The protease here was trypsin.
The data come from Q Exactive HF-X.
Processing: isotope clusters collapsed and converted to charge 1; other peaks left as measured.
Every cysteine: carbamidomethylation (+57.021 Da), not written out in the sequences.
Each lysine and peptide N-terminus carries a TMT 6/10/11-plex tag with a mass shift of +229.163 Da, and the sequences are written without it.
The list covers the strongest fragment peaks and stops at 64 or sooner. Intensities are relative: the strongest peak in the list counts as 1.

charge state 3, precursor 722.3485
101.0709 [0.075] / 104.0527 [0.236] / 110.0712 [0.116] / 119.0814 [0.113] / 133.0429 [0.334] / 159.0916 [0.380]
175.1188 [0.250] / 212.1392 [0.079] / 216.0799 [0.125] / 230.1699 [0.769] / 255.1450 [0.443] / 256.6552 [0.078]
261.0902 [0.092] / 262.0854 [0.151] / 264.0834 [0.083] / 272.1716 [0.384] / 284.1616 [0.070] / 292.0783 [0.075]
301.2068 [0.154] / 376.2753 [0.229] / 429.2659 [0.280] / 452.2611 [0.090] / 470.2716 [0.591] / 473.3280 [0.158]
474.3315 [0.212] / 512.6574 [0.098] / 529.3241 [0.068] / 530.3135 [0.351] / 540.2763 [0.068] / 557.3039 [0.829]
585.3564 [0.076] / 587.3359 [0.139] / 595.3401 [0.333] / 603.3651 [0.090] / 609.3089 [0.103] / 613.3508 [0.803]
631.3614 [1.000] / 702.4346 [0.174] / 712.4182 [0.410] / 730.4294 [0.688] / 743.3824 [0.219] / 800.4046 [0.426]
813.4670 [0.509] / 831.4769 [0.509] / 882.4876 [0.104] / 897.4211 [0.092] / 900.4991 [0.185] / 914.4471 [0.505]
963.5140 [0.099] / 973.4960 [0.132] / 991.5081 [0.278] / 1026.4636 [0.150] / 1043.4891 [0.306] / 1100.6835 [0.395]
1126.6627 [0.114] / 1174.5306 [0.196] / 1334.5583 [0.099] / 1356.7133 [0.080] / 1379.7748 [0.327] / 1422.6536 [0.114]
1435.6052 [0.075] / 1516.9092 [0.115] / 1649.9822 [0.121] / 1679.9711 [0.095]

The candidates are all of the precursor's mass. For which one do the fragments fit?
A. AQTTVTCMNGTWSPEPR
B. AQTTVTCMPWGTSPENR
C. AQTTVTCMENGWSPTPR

Result: C, AQTTVTCMENGWSPTPR. b and y ions matched: 13 for A, 12 for B and 19 for C.

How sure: confident
Fragment ions: 631.3614: b4 | 557.3039: y5 | 613.3508: b4-H2O | 230.1699: cleaved tag | 730.4294: b5 | 470.2716: y4 | 813.4670: b6-H2O | 831.4769: b6 | 914.4471: y8 | 255.1450: y2-NH3 | 800.4046: y7 | 712.4182: b5-H2O | 272.1716: y2 | 159.0916: imm W | 530.3135: b3 | 133.0429: imm C(cam) | 1043.4891: y9 | 429.2659: b2 | 991.5081: b7 | 175.1188: y1 | 104.0527: imm M | 743.3824: y6 | 1174.5306: y10 | 702.4346: a5 | 301.2068: b1 | 262.0854: internal TC | 1026.4636: y9-NH3 | 973.4960: b7-H2O | 1422.6536: b11 | 963.5140: a7 | 1334.5583: y11 | 261.0902: internal ME | 897.4211: y8-NH3 | 452.2611: y4-H2O | 603.3651: a4 | 264.0834: internal CM-CO | 101.0709: imm Q | 292.0783: internal CM | 1435.6052: y12 | 540.2763: y5-NH3